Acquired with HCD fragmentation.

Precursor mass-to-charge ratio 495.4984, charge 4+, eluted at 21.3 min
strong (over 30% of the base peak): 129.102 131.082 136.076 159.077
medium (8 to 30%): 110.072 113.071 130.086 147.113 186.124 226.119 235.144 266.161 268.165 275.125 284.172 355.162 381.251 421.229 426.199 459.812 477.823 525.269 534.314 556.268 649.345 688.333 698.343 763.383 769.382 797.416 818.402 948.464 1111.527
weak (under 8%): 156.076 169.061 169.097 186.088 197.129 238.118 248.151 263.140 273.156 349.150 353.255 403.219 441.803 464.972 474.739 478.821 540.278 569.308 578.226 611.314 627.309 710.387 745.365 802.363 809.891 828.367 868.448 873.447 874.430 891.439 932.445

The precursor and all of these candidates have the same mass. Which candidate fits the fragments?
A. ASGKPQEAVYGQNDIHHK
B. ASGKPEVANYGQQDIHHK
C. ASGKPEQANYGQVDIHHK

ASGKPQEAVYGQNDIHHK, candidate A.

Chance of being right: 99%
Peak annotations: y1 147.113, y2 284.172, y3 421.229, y4 534.314, y5 649.345, y6 763.383, y7 891.439, y8 948.464, y8^2 474.739, y9 1111.527, y9^2 556.268, y14^2 818.402, b2 159.077, b6 569.308, b7 698.343, b8 769.382, b9 868.448, y1-18 129.102, y1-17 130.086, y2-18 266.161, y3-18 403.219, y6-18 745.365, y14-17^2 809.891, a2 131.082, int(GQ) 186.088, int(GK) 186.124, int(PQ) 226.119, int(VY-28) 235.144, int(VY) 263.140, int(SGK) 273.156, int(HH) 275.125, int(YGQ) 349.150, int(PQE) 355.162, int(PQEA) 426.199, int(PQEAV) 525.269, int(PQEAVY) 688.333, H immonium 110.072, Y immonium 136.076